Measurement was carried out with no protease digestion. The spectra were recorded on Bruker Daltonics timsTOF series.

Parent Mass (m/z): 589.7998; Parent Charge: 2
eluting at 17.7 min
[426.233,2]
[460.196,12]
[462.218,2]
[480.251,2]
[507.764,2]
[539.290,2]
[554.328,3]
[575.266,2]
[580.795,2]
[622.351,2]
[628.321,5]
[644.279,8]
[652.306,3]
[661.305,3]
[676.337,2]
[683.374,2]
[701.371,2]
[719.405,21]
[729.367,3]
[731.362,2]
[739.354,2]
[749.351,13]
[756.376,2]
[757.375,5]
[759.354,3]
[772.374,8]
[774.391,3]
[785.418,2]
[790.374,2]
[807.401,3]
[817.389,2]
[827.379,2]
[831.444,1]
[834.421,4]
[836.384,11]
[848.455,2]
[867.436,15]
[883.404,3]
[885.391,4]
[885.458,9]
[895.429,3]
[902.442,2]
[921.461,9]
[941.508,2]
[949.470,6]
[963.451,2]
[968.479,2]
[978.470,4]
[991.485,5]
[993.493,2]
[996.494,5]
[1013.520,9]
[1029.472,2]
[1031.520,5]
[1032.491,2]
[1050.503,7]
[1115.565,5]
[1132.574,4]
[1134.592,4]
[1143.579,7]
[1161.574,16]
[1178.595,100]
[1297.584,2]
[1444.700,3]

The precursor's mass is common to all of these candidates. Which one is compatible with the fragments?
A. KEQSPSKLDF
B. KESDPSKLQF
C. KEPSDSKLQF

B
Matches (b and y ions) = 4 for A, 10 for B and 7 for C.

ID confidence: 0.99
Matched peaks: y5 (622.351), y6 +P (719.405), y7 +D (834.421), y8 +S (921.461), y9 +E (1050.503), b4 (460.196), b6 +PS (644.279), b7 +K (772.374), b8 +L (885.458), b9 +Q (1013.520), y7-NH3 (817.389), y9-H2O (1032.491), b8-H2O (867.436), b9-NH3 (996.494), precursor-H2O^2 (580.795), precursor (1178.595), int. PSKLQ (554.328)